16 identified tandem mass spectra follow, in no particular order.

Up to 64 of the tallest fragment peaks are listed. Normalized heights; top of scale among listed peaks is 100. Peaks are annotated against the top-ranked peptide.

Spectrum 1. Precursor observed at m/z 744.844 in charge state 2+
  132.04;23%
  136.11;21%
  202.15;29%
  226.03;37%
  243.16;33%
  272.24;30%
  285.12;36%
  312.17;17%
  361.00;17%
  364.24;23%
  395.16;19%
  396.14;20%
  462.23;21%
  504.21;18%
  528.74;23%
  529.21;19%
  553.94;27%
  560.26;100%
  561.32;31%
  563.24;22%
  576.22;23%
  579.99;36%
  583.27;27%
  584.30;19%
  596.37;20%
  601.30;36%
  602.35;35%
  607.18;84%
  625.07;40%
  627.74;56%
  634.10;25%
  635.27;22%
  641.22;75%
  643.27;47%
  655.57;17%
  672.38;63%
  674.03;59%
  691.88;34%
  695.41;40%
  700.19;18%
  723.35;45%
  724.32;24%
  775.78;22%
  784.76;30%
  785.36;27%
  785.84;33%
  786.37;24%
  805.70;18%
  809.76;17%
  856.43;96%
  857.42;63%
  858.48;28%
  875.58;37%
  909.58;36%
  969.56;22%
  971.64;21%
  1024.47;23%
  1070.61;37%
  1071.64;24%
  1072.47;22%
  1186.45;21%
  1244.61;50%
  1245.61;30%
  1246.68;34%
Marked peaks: 364.24 -> y3 | 560.26 -> y5 | 723.35 -> y6 | 909.58 -> y8 | 1186.45 -> y10 | 202.15 -> b2 | 579.99 -> b5 | 285.12 -> b3-H2O | 563.24 -> b5-NH3 | 136.11 -> Imm-Y | 561.32 -> y5 isotope | 724.32 -> y6 isotope
Peptide call: SNTYNSVYPVGC[Carbamidomethyl]K [0.98]
Mods: carbamidomethylation on C12 | Molecular formula: C64H97N17O22S | Theoretical neutral mass: 1487.6715 Da | Explained intensity: 20% | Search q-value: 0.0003 | Residues the ladder does not order: S1-N2, Y4-N5, S6-V7, P9-V10, G11-K13

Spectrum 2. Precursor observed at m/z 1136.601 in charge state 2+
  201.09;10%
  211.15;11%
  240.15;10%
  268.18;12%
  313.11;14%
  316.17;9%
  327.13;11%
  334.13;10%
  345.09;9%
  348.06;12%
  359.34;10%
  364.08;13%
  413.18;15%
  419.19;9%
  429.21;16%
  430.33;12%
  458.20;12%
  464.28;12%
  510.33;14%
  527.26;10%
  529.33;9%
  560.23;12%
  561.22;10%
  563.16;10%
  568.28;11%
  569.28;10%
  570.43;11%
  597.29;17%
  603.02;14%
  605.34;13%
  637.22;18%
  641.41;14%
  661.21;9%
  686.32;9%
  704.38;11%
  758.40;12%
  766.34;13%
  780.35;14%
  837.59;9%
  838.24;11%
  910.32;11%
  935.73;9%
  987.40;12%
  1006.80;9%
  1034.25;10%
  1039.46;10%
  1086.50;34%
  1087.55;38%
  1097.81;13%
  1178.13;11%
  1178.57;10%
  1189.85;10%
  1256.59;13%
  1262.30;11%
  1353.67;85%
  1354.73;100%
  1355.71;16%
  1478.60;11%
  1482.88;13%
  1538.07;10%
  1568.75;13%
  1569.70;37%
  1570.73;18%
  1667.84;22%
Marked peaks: 758.40 -> y6 | 1086.50 -> y9 | 1256.59 -> y11 | 1353.67 -> y12 | 1568.75 -> y14 | 1667.84 -> y15 | 345.09 -> b4 | 458.20 -> b5 | 605.34 -> b6 | 704.38 -> b7 | 1087.55 -> b11 | 327.13 -> b4-H2O | 686.32 -> b7-H2O
Peptide call: AADSLFVSQPAVSLQVQNLER [0.90]
Mods: none | Molecular formula: C99H162N28O33 | Theoretical neutral mass: 2271.1859 Da | Explained intensity: 28% | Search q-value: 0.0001 | Residues the ladder does not order: A1-S4, S8-Q9, S13-Q15, V16-R21

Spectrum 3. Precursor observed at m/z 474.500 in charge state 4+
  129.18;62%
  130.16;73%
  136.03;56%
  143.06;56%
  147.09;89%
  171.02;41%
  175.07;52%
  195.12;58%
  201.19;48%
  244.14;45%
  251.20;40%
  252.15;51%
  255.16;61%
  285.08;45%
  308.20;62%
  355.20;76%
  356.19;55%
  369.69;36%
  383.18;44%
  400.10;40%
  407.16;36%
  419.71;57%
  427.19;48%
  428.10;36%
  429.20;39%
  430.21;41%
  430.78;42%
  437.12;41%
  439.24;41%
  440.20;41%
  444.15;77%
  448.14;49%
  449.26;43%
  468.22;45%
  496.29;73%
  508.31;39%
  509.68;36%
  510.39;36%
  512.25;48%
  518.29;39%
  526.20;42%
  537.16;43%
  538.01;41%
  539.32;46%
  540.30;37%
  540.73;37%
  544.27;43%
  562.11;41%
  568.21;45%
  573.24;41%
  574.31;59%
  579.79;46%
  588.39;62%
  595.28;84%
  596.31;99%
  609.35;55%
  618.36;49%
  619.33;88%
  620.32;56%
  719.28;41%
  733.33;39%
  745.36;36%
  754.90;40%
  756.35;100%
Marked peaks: 147.09 -> y1 | 518.29 -> y5 | 619.33 -> y6 | 756.35 -> y7 | 579.79 -> y11 2+ | 143.06 -> b2
Peptide call: AASTGHLVMGTLHTNSAVK [0.90]
Mods: none | Molecular formula: C80H135N25O26S | Theoretical neutral mass: 1893.9731 Da | Explained intensity: 13% | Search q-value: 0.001 | Residues the ladder does not order: S3-V8, M9-L12, N15-V18

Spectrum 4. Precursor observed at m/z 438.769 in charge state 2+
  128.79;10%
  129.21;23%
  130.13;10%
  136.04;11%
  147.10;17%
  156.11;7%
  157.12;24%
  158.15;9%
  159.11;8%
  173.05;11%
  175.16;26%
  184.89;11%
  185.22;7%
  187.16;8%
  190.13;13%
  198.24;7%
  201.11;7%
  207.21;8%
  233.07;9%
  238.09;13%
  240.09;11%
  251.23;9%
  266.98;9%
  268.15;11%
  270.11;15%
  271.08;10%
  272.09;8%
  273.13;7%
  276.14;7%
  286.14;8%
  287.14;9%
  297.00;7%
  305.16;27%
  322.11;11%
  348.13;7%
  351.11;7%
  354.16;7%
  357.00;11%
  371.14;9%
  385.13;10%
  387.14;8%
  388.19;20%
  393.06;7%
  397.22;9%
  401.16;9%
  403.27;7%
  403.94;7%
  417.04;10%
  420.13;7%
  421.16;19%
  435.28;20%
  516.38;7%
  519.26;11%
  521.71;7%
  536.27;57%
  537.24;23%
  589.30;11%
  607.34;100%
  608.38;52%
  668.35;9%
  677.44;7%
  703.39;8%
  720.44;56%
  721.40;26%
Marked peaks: 175.16 -> y1 | 322.11 -> y2 | 435.28 -> y3 | 536.27 -> y4 | 607.34 -> y5 | 720.44 -> y6 | 157.12 -> b2 | 270.11 -> b3 | 305.16 -> y2-NH3 | 519.26 -> y4-NH3 | 589.30 -> y5-H2O | 703.39 -> y6-NH3 | 537.24 -> y4 isotope | 608.38 -> y5 isotope | 721.40 -> y6 isotope
Peptide call: GVIATLFR [0.99]
Mods: none | Molecular formula: C41H69N11O10 | Theoretical neutral mass: 875.5229 Da | Explained intensity: 50% | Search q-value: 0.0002 | Residues the ladder does not order: G1-V2

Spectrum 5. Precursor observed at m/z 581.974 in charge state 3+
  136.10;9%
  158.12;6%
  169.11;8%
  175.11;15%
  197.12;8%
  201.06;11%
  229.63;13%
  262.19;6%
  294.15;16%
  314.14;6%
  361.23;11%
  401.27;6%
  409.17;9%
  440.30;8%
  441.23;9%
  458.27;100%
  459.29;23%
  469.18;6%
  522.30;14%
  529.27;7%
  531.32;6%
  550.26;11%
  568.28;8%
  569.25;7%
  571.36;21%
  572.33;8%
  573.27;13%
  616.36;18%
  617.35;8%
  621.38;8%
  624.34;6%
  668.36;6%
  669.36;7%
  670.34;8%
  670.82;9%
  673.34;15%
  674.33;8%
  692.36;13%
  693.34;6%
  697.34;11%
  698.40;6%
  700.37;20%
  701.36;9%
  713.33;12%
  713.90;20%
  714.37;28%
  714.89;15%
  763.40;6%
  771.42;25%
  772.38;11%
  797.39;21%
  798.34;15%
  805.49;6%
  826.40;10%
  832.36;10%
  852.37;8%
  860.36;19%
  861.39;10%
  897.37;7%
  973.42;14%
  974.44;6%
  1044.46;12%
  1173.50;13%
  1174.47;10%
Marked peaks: 175.11 -> y1 | 262.19 -> y2 | 361.23 -> y3 | 458.27 -> y4 | 229.63 -> y4 2+ | 571.36 -> y5 | 700.37 -> y6 | 771.42 -> y7 | 469.18 -> b4 | 568.28 -> b5 | 697.34 -> b6 | 860.36 -> b7 | 973.42 -> b8 | 1044.46 -> b9 | 1173.50 -> b10 | 692.36 -> b12 2+ | 158.12 -> y1-NH3 | 440.30 -> y4-H2O | 314.14 -> b3-H2O | 550.26 -> b5-H2O | 669.36 -> a6 | 441.23 -> y4-NH3 or a4 | 136.10 -> Imm-Y | 459.29 -> y4 isotope | 572.33 -> y5 isotope | 698.40 -> b6 isotope | 701.36 -> y6 isotope | 772.38 -> y7 isotope | 861.39 -> b7 isotope | 974.44 -> b8 isotope | 1174.47 -> b10 isotope
Peptide call: FPSHVEYLAEIPVSR [0.99]
Mods: none | Molecular formula: C81H122N20O23 | Theoretical neutral mass: 1742.8992 Da | Explained intensity: 56% | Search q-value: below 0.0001 | Residues the ladder does not order: F1-H4

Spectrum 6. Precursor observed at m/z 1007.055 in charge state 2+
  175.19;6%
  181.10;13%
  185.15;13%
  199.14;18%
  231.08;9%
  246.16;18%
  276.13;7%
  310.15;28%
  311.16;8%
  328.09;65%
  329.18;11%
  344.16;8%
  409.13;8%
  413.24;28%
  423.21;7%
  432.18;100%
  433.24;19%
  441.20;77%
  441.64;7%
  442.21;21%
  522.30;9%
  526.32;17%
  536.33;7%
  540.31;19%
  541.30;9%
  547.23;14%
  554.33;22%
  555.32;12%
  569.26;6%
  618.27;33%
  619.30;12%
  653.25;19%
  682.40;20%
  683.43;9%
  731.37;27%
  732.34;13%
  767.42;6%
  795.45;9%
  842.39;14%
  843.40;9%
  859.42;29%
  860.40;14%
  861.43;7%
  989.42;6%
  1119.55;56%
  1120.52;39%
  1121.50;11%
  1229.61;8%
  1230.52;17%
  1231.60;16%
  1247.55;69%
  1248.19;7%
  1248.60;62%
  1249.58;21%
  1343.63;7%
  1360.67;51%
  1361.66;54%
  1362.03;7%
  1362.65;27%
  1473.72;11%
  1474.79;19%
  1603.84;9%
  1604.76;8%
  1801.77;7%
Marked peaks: 175.19 -> y1 | 246.16 -> y2 | 432.18 -> y4 | 547.23 -> y5 | 618.27 -> y6 | 731.37 -> y7 | 859.42 -> y8 | 1119.55 -> y10 | 1247.55 -> y11 | 1360.67 -> y12 | 1473.72 -> y13 | 310.15 -> b3 | 540.31 -> b5 | 653.25 -> b6 | 842.39 -> y8-NH3 | 989.42 -> y9-NH3 | 1229.61 -> y11-H2O | 1230.52 -> y11-NH3 | 1343.63 -> y12-NH3 | 522.30 -> b5-H2O | 185.15 -> a2 | 433.24 -> y4 isotope | 541.30 -> b5 isotope | 619.30 -> y6 isotope | 732.34 -> y7 isotope | 843.40 -> y8-NH3 isotope | 860.40 -> y8 isotope | 1120.52 -> y10 isotope | 1231.60 -> y11-NH3 isotope | 1361.66 -> y12 isotope
Peptide call: VLPTEIIQLFQIADGEAR [0.99]
Mods: none | Molecular formula: C91H149N23O28 | Theoretical neutral mass: 2012.0942 Da | Explained intensity: 56% | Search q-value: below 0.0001 | Residues the ladder does not order: V1-P3, T4-E5, L9-F10, G15-E16

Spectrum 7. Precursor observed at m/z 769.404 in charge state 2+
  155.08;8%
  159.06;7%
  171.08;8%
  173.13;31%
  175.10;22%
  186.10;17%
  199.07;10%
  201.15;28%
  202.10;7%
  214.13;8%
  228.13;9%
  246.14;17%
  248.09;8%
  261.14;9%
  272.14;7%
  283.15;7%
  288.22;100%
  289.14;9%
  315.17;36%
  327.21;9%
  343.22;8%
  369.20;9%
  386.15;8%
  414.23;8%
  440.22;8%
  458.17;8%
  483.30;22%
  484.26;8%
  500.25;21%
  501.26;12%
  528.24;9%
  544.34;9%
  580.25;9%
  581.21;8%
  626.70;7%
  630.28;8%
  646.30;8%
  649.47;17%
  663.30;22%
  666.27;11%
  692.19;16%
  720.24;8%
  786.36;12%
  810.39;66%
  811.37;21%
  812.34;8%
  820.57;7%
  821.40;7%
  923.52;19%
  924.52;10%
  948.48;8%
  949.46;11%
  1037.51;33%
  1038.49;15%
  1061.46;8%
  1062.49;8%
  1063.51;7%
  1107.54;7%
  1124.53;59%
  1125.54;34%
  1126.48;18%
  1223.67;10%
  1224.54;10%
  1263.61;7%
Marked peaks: 175.10 -> y1 | 288.22 -> y2 | 500.25 -> y4 | 663.30 -> y5 | 810.39 -> y6 | 923.52 -> y7 | 1037.51 -> y8 | 1124.53 -> y9 | 1223.67 -> y10 | 201.15 -> b2 | 315.17 -> b3 | 414.23 -> b4 | 501.26 -> b5 | 646.30 -> y5-NH3 | 173.13 -> a2 | 483.30 -> b5-H2O or y4-NH3 | 811.37 -> y6 isotope | 924.52 -> y7 isotope | 1125.54 -> y9 isotope
Peptide call: SLNVSNLFYPDIR [0.99]
Mods: none | Molecular formula: C70H108N18O21 | Theoretical neutral mass: 1536.7936 Da | Explained intensity: 57% | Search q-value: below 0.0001 | Residues the ladder does not order: S1-L2, P10-D11

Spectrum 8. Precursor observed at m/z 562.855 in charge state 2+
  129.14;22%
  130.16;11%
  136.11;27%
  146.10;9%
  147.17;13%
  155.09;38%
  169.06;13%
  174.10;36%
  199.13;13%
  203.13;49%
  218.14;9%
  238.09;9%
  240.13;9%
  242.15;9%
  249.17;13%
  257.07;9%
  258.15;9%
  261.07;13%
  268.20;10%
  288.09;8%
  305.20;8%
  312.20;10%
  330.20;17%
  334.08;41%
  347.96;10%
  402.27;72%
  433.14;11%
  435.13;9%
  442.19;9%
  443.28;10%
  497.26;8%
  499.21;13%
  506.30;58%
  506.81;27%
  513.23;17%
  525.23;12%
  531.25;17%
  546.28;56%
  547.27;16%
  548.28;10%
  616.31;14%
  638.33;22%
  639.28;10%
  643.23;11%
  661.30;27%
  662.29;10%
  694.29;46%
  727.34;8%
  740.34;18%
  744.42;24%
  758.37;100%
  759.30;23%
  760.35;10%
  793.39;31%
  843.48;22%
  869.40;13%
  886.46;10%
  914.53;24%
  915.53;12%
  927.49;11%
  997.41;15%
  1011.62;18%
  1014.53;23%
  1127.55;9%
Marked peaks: 147.17 -> y1 | 616.31 -> y5 | 744.42 -> y6 | 843.48 -> y7 | 914.53 -> y8 | 1011.62 -> y9 | 506.30 -> y9 2+ | 638.33 -> b6 | 257.07 -> y2-H2O | 258.15 -> y2-NH3 | 639.28 -> b6 isotope | 915.53 -> y8 isotope
Peptide call: IPAVQEIVKK [0.90]
Mods: none | Molecular formula: C52H93N13O14 | Theoretical neutral mass: 1123.6965 Da | Explained intensity: 18% | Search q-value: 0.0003 | Residues the ladder does not order: I7-K9

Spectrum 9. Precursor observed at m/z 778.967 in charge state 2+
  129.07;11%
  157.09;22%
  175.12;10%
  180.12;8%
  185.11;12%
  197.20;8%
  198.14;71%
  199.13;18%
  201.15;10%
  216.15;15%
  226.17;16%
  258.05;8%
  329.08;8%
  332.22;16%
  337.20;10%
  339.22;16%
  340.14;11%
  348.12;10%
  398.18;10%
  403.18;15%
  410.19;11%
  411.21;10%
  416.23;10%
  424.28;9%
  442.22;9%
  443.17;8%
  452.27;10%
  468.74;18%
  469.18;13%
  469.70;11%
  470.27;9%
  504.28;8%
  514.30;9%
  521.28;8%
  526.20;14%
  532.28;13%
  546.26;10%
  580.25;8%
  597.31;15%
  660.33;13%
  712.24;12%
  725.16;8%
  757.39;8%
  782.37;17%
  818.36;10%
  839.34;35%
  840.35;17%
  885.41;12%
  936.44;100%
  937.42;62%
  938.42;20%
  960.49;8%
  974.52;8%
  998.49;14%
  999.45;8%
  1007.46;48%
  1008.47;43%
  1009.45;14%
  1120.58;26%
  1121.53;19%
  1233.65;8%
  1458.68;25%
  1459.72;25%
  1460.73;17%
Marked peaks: 660.33 -> y6 | 818.36 -> y8 | 974.52 -> y10 | 129.07 -> y1-H2O | 258.05 -> y2-H2O | 337.20 -> b3-H2O | 452.27 -> b4-H2O | 936.44 -> b10-H2O | 442.22 -> a4 | 937.42 -> b10-H2O isotope
Peptide call: KILDIGVGTGLLTEK [0.90]
Mods: none | Molecular formula: C70H125N17O22 | Theoretical neutral mass: 1555.9185 Da | Explained intensity: 22% | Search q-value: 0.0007 | Residues the ladder does not order: K1-I5, G6-V7, G8-T9, G10-K15

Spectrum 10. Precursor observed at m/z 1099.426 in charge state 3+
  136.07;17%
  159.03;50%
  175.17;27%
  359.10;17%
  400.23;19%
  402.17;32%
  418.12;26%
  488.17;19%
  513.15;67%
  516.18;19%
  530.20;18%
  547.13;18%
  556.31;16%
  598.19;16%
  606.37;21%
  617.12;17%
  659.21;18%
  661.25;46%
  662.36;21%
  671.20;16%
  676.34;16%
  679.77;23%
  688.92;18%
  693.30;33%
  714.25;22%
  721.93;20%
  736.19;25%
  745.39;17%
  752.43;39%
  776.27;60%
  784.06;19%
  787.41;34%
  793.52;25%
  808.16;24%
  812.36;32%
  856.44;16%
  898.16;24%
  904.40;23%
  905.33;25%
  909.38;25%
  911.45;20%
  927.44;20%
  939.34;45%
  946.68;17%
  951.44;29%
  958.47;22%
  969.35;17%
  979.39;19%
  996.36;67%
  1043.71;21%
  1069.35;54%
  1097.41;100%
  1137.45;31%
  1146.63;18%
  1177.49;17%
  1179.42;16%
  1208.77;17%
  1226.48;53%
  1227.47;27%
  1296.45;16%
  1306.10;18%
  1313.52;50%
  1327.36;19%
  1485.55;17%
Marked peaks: 175.17 -> y1 | 418.12 -> y3 | 547.13 -> y4 | 661.25 -> y5 | 776.27 -> y6 | 939.34 -> y7 | 996.36 -> y8 | 1097.41 -> y9 | 1226.48 -> y10 | 1313.52 -> y11 | 1485.55 -> y13 | 904.40 -> b8 | 400.23 -> y3-H2O | 530.20 -> y4-NH3 | 979.39 -> y8-NH3 | 1296.45 -> y11-NH3 | 1179.42 -> b21 2+ or b10-NH3 | 136.07 -> Imm-Y | 159.03 -> Imm-W | 662.36 -> y5 isotope | 1227.47 -> y10 isotope
Peptide call: VEPADNDYYEEEGNWGDSETGYDNEQDR [0.90]
Mods: none | Molecular formula: C137H186N36O60 | Theoretical neutral mass: 3295.2610 Da | Explained intensity: 42% | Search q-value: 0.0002 | Residues the ladder does not order: V1-Y8, Y9-W15, G16-D17, Q26-D27

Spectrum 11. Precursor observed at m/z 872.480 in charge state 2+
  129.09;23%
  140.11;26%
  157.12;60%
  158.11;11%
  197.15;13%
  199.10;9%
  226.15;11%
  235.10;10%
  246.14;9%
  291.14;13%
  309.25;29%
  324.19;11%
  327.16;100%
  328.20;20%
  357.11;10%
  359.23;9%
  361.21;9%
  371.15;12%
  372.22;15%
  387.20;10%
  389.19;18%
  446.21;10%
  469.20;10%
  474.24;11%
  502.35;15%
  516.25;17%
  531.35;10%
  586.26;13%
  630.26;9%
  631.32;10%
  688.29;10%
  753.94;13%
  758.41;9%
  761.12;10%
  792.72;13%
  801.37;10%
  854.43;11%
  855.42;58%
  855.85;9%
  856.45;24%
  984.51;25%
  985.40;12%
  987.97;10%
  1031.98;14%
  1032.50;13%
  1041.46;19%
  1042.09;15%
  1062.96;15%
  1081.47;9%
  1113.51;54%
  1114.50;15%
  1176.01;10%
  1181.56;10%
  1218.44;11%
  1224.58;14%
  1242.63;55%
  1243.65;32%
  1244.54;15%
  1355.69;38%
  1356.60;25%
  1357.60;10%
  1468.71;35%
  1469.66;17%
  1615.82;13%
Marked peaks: 387.20 -> y3 | 516.25 -> y4 | 758.41 -> y6 | 855.42 -> y7 | 984.51 -> y8 | 1113.51 -> y9 | 1242.63 -> y10 | 1355.69 -> y11 | 1468.71 -> y12 | 1615.82 -> y13 | 389.19 -> b3 | 502.35 -> b4 | 631.32 -> b5 | 157.12 -> y1-H2O | 1224.58 -> y10-H2O | 371.15 -> b3-H2O | 372.22 -> b3-NH3 | 1081.47 -> b9-H2O | 361.21 -> a3 | 474.24 -> a4 | 985.40 -> y8 isotope | 1114.50 -> y9 isotope | 1243.65 -> y10 isotope | 1356.60 -> y11 isotope | 1469.66 -> y12 isotope
Peptide call: KFLLEEEPLEEVLR [0.99]
Mods: none | Molecular formula: C80H130N18O25 | Theoretical neutral mass: 1742.9455 Da | Explained intensity: 50% | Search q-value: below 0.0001 | Residues the ladder does not order: L9-E10, V12-R14

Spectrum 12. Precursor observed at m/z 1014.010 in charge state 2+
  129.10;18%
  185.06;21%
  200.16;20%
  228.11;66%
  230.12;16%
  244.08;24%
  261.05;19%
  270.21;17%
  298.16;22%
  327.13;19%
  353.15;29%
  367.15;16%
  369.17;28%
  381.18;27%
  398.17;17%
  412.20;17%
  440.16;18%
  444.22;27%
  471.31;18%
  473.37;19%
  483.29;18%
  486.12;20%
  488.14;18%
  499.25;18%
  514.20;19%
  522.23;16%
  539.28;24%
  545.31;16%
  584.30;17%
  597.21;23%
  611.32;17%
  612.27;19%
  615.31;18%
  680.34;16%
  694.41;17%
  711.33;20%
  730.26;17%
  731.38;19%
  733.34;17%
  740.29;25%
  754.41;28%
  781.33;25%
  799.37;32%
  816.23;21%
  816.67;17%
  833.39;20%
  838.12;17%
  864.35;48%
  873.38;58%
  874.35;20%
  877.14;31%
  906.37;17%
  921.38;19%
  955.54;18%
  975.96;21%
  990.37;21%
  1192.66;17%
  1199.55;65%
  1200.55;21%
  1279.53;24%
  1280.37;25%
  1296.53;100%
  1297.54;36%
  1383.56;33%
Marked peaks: 261.05 -> y2 | 539.28 -> y4 | 799.37 -> y6 | 1199.55 -> y10 | 1296.53 -> y11 | 1383.56 -> y12 | 228.11 -> b2 | 327.13 -> b3 | 731.38 -> b7 | 129.10 -> y1-H2O | 244.08 -> y2-NH3 | 522.23 -> y4-NH3 | 781.33 -> y6-H2O | 1279.53 -> y11-NH3 | 367.15 -> b4-NH3 | 200.16 -> a2 | 1200.55 -> y10 isotope | 1297.54 -> y11 isotope
Peptide call: VQVGLFSPPSSELFDYNK [0.90]
Mods: none | Molecular formula: C94H139N21O29 | Theoretical neutral mass: 2026.0048 Da | Explained intensity: 37% | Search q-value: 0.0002 | Residues the ladder does not order: V1-Q2, G4-F6, P9-E12, L13-F14, D15-Y16, N17-K18

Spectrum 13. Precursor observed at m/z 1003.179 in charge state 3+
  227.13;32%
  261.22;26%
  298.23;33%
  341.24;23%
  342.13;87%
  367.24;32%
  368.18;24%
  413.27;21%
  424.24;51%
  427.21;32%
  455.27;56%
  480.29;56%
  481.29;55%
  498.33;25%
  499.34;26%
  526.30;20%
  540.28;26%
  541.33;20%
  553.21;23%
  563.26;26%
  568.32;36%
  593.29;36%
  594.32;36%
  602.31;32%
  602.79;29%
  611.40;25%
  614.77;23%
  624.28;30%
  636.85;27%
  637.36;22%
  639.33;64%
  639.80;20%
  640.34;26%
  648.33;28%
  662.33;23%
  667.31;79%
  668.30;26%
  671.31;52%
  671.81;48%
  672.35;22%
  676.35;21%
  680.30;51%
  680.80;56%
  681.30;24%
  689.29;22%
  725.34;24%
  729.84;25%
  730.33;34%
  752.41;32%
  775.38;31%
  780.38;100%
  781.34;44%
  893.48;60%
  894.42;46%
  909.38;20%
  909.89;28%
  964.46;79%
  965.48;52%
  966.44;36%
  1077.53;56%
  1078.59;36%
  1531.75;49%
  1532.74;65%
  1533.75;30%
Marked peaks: 261.22 -> y3 | 424.24 -> y4 | 553.21 -> y5 | 667.31 -> y6 | 780.38 -> y7 | 893.48 -> y8 | 964.46 -> y9 | 1077.53 -> y10 | 1531.75 -> y14 | 563.26 -> b5 | 676.35 -> b6 | 775.38 -> b7 | 602.31 -> b11 2+ | 689.29 -> b13 2+ | 568.32 -> b16 3+ | 909.89 -> b17 2+ | 729.84 -> b14-H2O 2+ | 648.33 -> a6 | 668.30 -> y6 isotope | 781.34 -> y7 isotope | 965.48 -> y9 isotope | 1078.59 -> y10 isotope
Peptide call: LPNTHLVM[Oxidation]HGSSSVPEDLLAIINEYGGK [0.99]
Mods: oxidation on M8 | Molecular formula: C132H211N35O43S | Theoretical neutral mass: 3006.5121 Da | Explained intensity: 39% | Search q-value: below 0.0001 | Residues the ladder does not order: L1-H5, M8-S11, P15-E16, G26-K28

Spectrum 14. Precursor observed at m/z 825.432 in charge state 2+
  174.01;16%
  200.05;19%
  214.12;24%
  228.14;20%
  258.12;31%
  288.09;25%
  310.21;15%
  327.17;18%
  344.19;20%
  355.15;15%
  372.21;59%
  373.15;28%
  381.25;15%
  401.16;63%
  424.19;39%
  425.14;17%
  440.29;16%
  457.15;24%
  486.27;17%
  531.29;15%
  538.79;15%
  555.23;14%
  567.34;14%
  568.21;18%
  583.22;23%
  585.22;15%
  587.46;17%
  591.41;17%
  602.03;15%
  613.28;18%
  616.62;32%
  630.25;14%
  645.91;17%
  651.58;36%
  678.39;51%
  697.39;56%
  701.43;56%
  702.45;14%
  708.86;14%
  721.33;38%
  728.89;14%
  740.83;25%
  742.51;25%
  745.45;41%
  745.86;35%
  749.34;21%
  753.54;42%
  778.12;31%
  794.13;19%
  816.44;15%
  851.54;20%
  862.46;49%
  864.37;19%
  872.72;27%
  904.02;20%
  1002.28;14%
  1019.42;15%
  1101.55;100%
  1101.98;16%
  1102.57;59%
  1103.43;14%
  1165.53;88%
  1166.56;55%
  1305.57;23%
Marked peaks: 701.43 -> y6 | 864.37 -> y7 | 1165.53 -> y10 | 583.22 -> y10 2+ | 258.12 -> b3 | 372.21 -> b4 | 355.15 -> b4-NH3 | 344.19 -> a4 | 457.15 -> a5 | 816.44 -> p-H2O 2+ | 702.45 -> y6 isotope | 1166.56 -> y10 isotope
Peptide call: SAVNIPGM[Oxidation]YPDTLKK [0.90]
Mods: oxidation on M8 | Molecular formula: C73H120N18O23S | Theoretical neutral mass: 1648.8494 Da | Explained intensity: 24% | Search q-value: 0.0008 | Residues the ladder does not order: S1-V3, P6-M8, P10-K15

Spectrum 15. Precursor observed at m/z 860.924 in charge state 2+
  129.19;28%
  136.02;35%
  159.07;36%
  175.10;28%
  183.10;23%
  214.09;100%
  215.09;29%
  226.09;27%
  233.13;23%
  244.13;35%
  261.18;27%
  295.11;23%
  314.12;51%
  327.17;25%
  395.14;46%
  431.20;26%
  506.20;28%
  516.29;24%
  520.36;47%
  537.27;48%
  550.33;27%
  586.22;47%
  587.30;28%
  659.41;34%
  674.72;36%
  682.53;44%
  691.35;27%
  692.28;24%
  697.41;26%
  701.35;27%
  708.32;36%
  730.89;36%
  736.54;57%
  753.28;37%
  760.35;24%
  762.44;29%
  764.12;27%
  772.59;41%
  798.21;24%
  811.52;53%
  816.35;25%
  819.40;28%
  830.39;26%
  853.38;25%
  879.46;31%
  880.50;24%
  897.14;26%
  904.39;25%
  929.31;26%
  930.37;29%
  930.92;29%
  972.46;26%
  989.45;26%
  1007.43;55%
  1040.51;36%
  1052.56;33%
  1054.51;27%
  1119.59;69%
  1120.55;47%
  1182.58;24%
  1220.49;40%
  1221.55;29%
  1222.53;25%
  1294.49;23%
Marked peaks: 175.10 -> y1 | 537.27 -> y5 | 1119.59 -> y10 | 1220.49 -> y11 | 244.13 -> b2 | 989.45 -> y9-NH3 | 226.09 -> b2-H2O | 697.41 -> b6-H2O | 1054.51 -> b9-NH3 | 1294.49 -> b12-H2O | 136.02 -> Imm-Y | 159.07 -> Imm-W | 1120.55 -> y10 isotope | 1221.55 -> y11 isotope
Peptide call: ENWATIQNNLGAAYR [0.90]
Mods: none | Molecular formula: C75H113N23O24 | Theoretical neutral mass: 1719.8329 Da | Explained intensity: 23% | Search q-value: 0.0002 | Residues the ladder does not order: E1-N2, W3-A4, I6-L10, G11-Y14

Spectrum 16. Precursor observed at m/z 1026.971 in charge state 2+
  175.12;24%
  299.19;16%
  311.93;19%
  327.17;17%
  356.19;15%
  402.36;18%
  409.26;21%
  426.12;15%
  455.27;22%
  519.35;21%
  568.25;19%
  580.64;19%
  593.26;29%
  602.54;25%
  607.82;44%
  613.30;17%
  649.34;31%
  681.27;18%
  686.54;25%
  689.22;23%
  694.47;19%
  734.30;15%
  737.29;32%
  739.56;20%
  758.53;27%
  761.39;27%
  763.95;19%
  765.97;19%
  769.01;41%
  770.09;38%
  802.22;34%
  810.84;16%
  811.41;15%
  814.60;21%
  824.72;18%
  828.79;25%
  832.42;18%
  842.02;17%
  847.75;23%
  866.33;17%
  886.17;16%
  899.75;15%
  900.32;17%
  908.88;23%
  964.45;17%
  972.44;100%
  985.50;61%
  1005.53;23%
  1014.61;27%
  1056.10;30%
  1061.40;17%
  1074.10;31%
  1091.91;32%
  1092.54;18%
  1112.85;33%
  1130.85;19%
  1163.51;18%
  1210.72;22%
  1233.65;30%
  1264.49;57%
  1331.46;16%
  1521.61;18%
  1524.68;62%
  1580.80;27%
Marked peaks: 175.12 -> y1 | 519.35 -> y4 | 734.30 -> y6 | 964.45 -> y8 | 1092.54 -> y9 | 1163.51 -> y10 | 1264.49 -> y11 | 1524.68 -> y13 | 402.36 -> a4 | 761.39 -> a7
Peptide call: VMQAVEMTAQETSQESQR [0.90]
Mods: none | Molecular formula: C81H137N25O33S2 | Theoretical neutral mass: 2051.9252 Da | Explained intensity: 17% | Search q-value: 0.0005 | Residues the ladder does not order: V1-V5, E6-M7, E11-T12, S13-Q14, E15-Q17

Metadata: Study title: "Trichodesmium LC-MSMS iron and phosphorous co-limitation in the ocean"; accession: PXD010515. Sample source (organism): Trichodesmium erythraeum IMS101. Recorded for this sample: strain: IMS101. Protease used: trypsin. Instrument | Orbitrap Fusion. Fragment tolerance: 0.5 m/z.